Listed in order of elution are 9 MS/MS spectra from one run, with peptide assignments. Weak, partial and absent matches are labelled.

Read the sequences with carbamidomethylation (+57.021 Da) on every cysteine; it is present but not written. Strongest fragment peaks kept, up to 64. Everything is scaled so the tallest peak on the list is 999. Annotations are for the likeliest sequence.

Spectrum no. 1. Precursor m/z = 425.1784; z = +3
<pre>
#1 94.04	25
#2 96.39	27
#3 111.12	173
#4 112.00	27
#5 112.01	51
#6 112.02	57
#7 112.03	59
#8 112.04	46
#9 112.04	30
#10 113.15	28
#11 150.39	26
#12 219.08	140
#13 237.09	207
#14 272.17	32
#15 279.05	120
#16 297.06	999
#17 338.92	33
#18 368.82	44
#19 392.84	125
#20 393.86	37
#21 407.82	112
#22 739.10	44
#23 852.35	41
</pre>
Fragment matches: none
Best candidate: unknown

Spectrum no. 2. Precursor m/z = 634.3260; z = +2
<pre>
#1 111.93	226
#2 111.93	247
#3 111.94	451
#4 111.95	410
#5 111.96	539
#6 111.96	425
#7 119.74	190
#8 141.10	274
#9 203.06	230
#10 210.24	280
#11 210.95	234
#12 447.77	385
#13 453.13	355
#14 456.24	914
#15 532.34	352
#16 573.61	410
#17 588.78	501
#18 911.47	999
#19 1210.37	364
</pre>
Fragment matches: none
Best candidate: no confident match

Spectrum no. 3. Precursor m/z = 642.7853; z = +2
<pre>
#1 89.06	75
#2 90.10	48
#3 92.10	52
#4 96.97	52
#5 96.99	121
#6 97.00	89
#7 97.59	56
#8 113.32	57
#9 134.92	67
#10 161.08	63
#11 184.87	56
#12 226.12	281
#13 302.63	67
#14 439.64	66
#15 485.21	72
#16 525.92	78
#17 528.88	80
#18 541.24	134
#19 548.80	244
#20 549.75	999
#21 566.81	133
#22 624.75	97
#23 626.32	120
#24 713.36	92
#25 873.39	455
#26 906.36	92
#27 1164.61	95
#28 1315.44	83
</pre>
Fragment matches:
y6	626.32
y7 +S	713.36
y8 +C	873.39
y10++ +PQ	549.75
y10-NH3++	541.24
internal PQ	226.12
Best candidate: GEPQCSPEGPAR
Certainty: 90%
Not ruled out: none
Calculated monoisotopic mass: 1283.5564 Da
Cleavages seen: 4 of 11

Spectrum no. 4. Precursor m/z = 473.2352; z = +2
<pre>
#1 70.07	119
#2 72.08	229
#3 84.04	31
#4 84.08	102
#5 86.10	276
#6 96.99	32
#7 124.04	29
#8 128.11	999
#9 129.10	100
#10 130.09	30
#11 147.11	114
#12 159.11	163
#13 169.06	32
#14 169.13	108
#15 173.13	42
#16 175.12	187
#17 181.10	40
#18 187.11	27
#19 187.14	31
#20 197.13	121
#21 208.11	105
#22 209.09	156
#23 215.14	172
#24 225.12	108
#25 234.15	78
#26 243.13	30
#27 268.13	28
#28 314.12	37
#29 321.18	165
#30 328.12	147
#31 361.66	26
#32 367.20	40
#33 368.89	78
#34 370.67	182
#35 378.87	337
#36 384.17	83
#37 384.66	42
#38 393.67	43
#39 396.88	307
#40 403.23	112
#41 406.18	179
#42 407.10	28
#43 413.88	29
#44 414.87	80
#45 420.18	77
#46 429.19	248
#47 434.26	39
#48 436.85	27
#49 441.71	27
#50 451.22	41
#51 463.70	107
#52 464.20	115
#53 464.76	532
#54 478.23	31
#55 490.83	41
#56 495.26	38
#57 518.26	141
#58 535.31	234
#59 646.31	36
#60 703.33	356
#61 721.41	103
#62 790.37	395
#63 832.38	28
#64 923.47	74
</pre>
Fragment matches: none
Best candidate: not identified

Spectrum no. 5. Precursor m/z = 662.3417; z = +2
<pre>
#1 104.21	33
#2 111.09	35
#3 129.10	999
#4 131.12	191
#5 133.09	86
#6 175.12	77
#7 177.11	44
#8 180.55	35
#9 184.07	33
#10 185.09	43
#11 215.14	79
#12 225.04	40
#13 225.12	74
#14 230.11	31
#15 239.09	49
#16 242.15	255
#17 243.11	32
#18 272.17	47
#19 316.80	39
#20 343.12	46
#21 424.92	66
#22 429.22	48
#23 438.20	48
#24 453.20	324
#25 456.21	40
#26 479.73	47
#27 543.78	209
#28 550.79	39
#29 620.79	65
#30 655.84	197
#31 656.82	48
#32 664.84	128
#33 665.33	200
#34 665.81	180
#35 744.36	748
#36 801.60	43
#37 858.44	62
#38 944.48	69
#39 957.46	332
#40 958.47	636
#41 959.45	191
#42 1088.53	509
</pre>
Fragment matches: none
Best candidate: no peptide assigned

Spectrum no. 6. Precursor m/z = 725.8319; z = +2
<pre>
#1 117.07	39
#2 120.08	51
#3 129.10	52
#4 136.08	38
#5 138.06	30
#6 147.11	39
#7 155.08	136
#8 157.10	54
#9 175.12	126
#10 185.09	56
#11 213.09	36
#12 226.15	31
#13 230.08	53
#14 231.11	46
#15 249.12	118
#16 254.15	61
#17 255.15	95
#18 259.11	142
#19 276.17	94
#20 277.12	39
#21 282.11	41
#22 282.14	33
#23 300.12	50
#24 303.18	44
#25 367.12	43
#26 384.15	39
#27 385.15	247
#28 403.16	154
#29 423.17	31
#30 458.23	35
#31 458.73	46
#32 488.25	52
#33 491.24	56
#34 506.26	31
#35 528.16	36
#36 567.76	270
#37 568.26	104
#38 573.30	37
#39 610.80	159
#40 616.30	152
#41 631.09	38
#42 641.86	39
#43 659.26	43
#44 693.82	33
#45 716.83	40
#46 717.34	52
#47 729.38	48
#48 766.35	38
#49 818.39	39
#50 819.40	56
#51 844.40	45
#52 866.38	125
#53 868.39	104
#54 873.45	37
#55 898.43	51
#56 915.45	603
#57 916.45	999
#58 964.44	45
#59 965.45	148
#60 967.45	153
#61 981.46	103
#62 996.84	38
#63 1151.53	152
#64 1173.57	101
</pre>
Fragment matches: none
Best candidate: none found

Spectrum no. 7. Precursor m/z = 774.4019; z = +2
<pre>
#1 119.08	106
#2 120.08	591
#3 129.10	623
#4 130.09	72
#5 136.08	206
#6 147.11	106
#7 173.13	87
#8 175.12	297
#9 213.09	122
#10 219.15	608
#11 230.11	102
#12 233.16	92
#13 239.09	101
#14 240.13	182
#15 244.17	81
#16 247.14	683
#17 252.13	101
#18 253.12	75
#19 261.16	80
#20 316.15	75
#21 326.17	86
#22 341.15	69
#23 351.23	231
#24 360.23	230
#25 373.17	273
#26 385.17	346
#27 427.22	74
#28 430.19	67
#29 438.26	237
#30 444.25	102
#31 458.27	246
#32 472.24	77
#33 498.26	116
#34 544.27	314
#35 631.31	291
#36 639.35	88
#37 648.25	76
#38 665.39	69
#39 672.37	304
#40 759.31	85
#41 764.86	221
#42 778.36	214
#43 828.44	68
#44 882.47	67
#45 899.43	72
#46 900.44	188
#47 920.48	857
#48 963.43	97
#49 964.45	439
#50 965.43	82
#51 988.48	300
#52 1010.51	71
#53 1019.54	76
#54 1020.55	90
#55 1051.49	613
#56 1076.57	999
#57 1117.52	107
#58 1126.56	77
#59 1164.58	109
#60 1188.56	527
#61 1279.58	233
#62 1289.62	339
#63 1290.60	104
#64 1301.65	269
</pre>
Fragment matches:
y1 +R	175.12
y6	672.37
y8 +FT	920.48
y9 +V	1019.54
y10 +G	1076.57
b3 +SDL	316.15
b4 +G	373.17
b5 +V	472.24
a5	444.25
internal PTVE	427.22
internal PTVEA	498.26
imm(F)	120.08
y9 isotope	1020.55
Best candidate: SDLGVGVFTPTVEAR
Certainty: 85%
Not ruled out: none
Calculated monoisotopic mass: 1546.7991 Da
Cleavages seen: 7 of 14

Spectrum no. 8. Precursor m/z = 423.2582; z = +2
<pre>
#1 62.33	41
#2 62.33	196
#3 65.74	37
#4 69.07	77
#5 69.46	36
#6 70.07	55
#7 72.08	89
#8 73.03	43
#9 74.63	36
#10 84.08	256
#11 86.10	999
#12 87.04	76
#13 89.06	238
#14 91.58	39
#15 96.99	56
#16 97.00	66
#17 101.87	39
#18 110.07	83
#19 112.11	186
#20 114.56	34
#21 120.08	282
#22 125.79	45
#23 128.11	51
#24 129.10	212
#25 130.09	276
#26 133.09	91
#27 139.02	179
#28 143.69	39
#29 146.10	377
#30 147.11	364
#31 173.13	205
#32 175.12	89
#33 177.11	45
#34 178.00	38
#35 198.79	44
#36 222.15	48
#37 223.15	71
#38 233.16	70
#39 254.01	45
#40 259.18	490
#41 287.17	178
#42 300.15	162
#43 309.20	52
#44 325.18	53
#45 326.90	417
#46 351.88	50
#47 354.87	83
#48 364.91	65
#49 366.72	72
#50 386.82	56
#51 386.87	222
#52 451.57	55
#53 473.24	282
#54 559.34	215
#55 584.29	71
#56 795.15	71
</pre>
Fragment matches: none
Best candidate: unidentified

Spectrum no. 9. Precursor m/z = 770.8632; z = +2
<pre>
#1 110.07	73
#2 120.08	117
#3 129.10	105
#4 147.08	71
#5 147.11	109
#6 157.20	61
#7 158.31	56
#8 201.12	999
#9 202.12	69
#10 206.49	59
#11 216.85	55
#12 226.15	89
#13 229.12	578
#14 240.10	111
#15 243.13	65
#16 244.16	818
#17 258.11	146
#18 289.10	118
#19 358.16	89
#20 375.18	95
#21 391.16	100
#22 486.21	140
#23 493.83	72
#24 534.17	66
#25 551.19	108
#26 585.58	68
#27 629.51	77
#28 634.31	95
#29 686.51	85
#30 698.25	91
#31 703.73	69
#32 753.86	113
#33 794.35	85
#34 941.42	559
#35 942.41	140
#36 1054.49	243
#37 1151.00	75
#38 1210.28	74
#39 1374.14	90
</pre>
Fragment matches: none
Best candidate: no confident match

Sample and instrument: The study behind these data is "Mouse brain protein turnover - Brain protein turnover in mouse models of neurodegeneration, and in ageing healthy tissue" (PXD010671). The sample derives from Mus musculus. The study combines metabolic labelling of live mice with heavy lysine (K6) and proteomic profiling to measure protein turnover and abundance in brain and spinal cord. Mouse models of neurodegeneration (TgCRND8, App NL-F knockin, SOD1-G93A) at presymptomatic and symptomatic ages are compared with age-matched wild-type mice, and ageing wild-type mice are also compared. Digestion protease: trypsin. The instrument in this experiment was Q Exactive; ions were fragmented by HCD.